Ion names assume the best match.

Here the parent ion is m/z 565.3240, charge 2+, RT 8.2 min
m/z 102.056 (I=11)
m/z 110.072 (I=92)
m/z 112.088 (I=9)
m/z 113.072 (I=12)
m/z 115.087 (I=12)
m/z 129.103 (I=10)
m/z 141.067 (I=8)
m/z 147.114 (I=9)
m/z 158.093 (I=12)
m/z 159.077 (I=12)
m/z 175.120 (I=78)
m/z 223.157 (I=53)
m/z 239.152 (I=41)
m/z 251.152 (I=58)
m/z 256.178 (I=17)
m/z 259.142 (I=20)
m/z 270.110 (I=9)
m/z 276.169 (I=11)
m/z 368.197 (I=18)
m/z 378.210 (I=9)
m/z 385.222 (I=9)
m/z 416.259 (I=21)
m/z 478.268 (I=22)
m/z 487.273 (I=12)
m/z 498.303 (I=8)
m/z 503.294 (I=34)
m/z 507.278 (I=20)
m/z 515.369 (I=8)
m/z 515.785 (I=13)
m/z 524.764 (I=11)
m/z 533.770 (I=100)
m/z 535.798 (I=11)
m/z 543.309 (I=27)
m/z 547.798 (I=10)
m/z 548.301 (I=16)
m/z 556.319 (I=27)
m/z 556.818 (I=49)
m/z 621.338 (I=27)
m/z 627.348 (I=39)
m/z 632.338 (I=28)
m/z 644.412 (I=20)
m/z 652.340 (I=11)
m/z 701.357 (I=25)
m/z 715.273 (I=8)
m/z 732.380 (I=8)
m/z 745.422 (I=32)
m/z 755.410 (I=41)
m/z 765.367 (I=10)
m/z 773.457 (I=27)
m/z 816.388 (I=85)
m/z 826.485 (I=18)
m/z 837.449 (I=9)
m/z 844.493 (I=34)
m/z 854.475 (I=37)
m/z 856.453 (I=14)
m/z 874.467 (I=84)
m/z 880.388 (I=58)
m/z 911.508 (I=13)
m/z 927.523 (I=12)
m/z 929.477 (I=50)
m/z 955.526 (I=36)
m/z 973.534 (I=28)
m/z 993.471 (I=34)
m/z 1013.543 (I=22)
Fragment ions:
175.120 y1+ +R
276.169 y2+ +T
503.294 y4+ +QV
632.338 y5+ +E
745.422 y6+ +I
874.467 y7+ +E
515.785 y8++ +R
256.178 b2+ +VR
385.222 b3+ +E
498.303 b4+ +I
627.348 b5+ +E
755.410 b6+ +Q
378.210 b6++
854.475 b7+ +V
955.526 b8+ +T
478.268 b8++
158.093 y1-NH3+
259.142 y2-NH3+
856.453 y7-H2O+
1013.543 y8-NH3+
507.278 y8-NH3++
239.152 b2-NH3+
368.197 b3-NH3+
837.449 b7-NH3+
826.485 a7+
556.319 precursor-H2O++
556.818 precursor-NH3++
102.056 imm(E)
112.088 imm(R-NH3)
Best candidate: VREIEQVTR (99%)
Modified residues: none | Monoisotopic mass: 1128.6251 Da | Mass error: +7.4 ppm | Backbone bonds with an ion: 8 of 8 | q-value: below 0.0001 | From protein: Adenylosuccinate lyase (DEACI_1631, A0A8S0W2T4) | Location: 59-67 | Order not fixed by the main ion series: none
Likely also present: GTEAEEVIRK/2 at m/z 566.31, with y1+ 147.114, b2+ 159.077, y4+ 515.369, y5+ 644.412, y6+ 773.457, y7+ 844.493, y8+ 973.534

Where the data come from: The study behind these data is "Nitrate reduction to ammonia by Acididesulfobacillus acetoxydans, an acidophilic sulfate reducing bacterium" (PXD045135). Source species: Acididesulfobacillus acetoxydans. The sample: strain: DSM 29876; material: cells; medium: anoxic basal medium with glycerol and yeast extract; time: mid-exponential phase; treatment: nitrate as electron acceptor (20 mM nitrate). Protease used: trypsin. Note that the data were acquired on Orbitrap Exploris 480 with HCD fragmentation.